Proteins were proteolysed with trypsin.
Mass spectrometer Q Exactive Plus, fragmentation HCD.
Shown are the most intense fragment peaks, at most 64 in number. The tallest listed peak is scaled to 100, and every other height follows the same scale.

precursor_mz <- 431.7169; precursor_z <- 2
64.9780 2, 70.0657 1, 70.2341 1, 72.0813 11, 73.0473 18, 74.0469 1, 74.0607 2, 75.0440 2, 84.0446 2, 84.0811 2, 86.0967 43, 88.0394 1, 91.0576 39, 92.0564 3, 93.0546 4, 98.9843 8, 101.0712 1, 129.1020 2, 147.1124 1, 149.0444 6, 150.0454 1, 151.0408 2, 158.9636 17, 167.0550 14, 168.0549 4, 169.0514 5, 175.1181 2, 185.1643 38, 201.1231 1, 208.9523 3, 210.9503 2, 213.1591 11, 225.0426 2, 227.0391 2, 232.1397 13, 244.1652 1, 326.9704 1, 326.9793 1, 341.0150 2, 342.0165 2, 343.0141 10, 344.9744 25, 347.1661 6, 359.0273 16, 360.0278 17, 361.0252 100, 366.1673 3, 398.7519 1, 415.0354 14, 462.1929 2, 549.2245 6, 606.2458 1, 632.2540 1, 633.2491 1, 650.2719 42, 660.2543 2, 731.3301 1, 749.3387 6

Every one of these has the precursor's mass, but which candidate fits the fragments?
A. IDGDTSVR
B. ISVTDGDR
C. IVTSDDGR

Answer: C, IVTSDDGR. b and y ions matched: 2 for A, 5 for B and 8 for C.

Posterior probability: 0.99
Peak labels: 86.0967: Imm-L/I | 650.2719: y6 | 185.1643: a2 | 232.1397: y2 | 213.1591: b2 | 72.0813: Imm-V | 549.2245: y5 | 347.1661: y3 | 749.3387: y7 | 366.1673: y7-H2O^2 | 462.1929: y4 | 175.1181: y1 | 74.0607: Imm-T | 633.2491: y6-NH3 | 731.3301: y7-H2O | 88.0394: Imm-D